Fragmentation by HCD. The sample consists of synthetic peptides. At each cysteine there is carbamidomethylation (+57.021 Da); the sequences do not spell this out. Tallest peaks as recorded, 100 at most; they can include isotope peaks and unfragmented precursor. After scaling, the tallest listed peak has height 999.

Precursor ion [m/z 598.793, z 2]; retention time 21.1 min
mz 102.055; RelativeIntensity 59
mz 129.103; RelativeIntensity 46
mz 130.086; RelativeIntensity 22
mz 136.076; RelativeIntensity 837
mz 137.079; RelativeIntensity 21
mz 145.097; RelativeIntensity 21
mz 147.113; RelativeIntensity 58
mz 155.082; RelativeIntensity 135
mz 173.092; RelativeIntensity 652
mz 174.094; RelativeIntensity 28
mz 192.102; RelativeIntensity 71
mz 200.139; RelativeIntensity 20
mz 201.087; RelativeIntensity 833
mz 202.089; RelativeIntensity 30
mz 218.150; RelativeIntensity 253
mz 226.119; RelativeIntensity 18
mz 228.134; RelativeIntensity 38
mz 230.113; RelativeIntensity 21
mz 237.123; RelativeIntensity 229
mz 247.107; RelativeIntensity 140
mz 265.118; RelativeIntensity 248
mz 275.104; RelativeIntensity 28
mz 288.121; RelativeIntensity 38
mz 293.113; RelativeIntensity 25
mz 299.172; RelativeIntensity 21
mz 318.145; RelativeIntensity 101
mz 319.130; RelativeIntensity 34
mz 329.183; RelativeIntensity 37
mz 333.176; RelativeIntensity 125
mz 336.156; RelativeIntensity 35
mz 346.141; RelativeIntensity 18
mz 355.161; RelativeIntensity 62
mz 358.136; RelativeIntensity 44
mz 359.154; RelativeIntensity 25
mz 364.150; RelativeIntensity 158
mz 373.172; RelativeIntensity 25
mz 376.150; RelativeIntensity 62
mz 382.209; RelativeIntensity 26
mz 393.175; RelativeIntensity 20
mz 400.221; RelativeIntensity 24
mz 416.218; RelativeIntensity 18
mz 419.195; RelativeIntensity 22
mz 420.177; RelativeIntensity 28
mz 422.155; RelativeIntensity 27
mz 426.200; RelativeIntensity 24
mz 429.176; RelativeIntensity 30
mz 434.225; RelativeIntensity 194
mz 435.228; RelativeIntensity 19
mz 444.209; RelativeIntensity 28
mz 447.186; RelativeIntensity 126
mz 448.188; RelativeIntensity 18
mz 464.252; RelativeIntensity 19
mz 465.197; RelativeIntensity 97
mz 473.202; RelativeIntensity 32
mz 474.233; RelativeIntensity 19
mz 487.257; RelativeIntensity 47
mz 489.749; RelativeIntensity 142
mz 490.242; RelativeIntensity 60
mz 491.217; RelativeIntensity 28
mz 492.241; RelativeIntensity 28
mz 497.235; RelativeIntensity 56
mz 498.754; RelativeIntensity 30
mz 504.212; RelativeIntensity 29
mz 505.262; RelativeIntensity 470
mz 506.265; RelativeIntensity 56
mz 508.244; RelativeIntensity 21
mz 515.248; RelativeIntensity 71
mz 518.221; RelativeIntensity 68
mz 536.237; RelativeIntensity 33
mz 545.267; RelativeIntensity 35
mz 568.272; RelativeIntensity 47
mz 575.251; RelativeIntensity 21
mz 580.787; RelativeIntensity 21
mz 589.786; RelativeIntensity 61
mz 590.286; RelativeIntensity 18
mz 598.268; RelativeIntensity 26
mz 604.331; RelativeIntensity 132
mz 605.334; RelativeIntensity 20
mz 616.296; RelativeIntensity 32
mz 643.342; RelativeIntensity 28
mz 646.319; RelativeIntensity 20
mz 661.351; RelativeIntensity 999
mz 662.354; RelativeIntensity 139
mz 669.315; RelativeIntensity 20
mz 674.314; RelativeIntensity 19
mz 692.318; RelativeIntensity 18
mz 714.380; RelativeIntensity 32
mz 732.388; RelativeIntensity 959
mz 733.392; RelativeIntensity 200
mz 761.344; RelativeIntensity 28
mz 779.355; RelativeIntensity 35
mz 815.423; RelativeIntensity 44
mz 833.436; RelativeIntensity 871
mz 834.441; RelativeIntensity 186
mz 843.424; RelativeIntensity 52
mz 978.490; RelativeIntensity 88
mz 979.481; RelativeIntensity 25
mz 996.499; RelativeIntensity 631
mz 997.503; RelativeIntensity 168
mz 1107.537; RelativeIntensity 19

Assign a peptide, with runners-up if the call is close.
AEYTAGVATDAK (almost certain, 99%)

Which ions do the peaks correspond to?
102.055 E immonium, 129.103 y1-H2O, 130.086 y1-NH3, 136.076 Y immonium, 137.079 Y immonium isotope, 147.113 y1, 173.092 a2, 174.094 a2 isotope, 200.139 y2-H2O, 201.087 b2, 202.089 b2 isotope, 218.150 y2, 228.134 int(AGV), 230.113 int(TAG), 237.123 int(YT-CO), 247.107 int(YT-H2O), 265.118 int(YT), 275.104 int(EY-H2O), 288.121 int(ATD), 293.113 int(EY), 299.172 int(AGVA), 329.183 int(TAGV), 333.176 y3, 336.156 a3, 346.141 b3-H2O, 359.154 int(ATDA), 364.150 b3, 393.175 int(YTAG), 416.218 y4-H2O, 434.225 y4, 435.228 y4 isotope, 447.186 b4-H2O, 448.188 b4-H2O isotope, 465.197 b4, 489.749 y10-H2O^2, 490.242 y10-NH3^2, 498.754 y10^2, 505.262 y5, 506.265 y5 isotope, 518.221 b5-H2O, 536.237 b5, 575.251 b6-H2O, 589.786 p-H2O^2, 590.286 p-H2O^2 isotope, 604.331 y6, 605.334 y6 isotope, 643.342 y7-H2O, 661.351 y7, 662.354 y7 isotope, 674.314 b7-H2O, 692.318 b7, 714.380 y8-H2O, 732.388 y8, 733.392 y8 isotope, 815.423 y9-H2O, 833.436 y9, 834.441 y9 isotope, 978.490 y10-H2O, 979.481 y10-NH3, 996.499 y10, 997.503 y10 isotope, 1107.537 y11-H2O

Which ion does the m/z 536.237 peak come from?
m/z: 536.237 | Ion: b5 | Description: the first 5 residues (AEYTA), charge 1+

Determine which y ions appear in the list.
y1, y2, y3, y4, y5, y6, y7, y8, y9 and y10.